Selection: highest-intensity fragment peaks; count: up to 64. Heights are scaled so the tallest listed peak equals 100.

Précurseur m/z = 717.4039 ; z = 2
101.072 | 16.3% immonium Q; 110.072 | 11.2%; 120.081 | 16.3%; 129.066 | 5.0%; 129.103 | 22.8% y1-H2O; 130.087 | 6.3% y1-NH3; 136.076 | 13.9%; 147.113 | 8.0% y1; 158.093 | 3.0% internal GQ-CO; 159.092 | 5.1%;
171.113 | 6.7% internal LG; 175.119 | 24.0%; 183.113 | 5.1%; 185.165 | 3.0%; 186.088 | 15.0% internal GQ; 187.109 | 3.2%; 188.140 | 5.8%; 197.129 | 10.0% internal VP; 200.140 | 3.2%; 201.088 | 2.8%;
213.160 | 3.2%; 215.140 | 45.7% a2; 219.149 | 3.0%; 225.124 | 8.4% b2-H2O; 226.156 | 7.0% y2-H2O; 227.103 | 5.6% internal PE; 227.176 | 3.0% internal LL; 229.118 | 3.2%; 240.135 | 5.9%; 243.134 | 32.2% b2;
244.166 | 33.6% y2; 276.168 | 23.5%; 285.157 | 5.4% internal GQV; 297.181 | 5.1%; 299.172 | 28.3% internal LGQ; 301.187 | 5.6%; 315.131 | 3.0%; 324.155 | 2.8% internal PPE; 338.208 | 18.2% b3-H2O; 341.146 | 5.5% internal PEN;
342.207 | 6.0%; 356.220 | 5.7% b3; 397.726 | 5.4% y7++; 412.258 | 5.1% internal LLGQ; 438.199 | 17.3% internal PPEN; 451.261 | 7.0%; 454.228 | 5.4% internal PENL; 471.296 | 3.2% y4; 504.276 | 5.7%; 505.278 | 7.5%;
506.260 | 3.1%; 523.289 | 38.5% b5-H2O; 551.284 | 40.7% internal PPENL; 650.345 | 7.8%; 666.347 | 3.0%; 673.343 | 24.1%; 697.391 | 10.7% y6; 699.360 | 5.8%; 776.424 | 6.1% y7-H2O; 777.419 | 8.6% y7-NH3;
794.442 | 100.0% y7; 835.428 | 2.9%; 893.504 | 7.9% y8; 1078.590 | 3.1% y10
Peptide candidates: {"ELLGQVPPENLPK": 0.99}
Mods: none; Molecular formula: C65H108N16O20; Monoisotopic mass: 1432.7926 Da; Precursor error: +0.5 ppm; Share of listed intensity explained: 71%; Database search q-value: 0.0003; From protein: Sec14 cytosolic factor (NCU02263, Q7S5A2); Species: Neurospora crassa; Neutral mass: 1432.793 Da; Order not shown by the fragments: E1-L2, G4-Q5, P8-E9, N10-L11

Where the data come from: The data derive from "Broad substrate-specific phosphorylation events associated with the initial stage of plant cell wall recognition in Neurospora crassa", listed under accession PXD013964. The sample comes from Neurospora crassa. Conditions of this sample: strain: FGSC 2489; genotype: wild type; medium: Vogel's salts, pre-grown on 2% sucrose; treatment: D-xylose; dose: 2 mM; time: 2 minute. The peptides come from proteins digested with trypsin. Note that the instrument was Q Exactive.